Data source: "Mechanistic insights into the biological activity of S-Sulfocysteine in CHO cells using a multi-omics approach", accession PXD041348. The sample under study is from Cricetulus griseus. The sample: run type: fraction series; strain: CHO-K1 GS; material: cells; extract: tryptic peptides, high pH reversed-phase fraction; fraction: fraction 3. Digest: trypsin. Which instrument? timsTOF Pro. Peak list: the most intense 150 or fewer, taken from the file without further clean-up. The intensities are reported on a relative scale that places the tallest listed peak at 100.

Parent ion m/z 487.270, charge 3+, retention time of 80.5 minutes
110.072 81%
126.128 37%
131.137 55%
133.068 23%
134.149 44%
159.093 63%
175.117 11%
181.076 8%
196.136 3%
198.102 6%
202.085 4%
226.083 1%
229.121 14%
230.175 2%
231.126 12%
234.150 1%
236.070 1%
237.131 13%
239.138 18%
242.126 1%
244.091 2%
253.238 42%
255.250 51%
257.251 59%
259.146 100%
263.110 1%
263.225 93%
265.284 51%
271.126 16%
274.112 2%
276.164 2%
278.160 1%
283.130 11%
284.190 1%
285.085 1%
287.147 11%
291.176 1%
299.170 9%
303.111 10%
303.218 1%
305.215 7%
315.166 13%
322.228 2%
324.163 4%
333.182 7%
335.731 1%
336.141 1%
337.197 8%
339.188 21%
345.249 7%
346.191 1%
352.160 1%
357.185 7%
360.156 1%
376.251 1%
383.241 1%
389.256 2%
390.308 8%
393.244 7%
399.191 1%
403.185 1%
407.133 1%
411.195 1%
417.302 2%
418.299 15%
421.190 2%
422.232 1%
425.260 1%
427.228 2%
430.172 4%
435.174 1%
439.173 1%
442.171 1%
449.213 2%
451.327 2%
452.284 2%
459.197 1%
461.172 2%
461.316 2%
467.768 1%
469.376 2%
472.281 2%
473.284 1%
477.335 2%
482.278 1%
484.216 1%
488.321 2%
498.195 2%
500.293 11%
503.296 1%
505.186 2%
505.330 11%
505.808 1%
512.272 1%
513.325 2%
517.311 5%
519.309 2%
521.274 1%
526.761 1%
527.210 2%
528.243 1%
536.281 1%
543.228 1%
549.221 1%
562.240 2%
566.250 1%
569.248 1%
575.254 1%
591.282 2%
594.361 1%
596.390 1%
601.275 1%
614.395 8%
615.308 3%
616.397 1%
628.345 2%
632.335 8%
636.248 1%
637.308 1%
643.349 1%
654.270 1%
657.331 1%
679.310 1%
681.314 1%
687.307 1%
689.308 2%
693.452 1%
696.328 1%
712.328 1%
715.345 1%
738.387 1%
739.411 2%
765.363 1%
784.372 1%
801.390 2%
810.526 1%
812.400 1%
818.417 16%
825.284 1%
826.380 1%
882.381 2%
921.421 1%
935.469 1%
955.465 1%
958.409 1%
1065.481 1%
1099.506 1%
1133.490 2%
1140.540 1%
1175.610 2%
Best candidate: [+304.2071]-LSHWDQITR - fairly high
Calculated monoisotopic mass: 1458.7904 Da
Bonds covered: 8 of 8
Interpreted peaks: 110.072 -> immonium H; 159.093 -> immonium W; 131.137 -> tag reporter; 134.149 -> tag reporter; 126.128 -> tag reporter; 818.417 -> y6; 418.299 -> b1; 505.330 -> b2; 175.117 -> y1; 632.335 -> y5; 390.308 -> a1; 614.395 -> a3; 305.215 -> cleaved tag; 517.311 -> y4; 430.172 -> int WDQ; 615.308 -> y5-NH3; 477.335 -> a2; 276.164 -> y2; 389.256 -> y3; 801.390 -> y6-NH3; 439.173 -> int HWD; 955.465 -> y7; 643.349 -> b8²⁺; 536.281 -> b6²⁺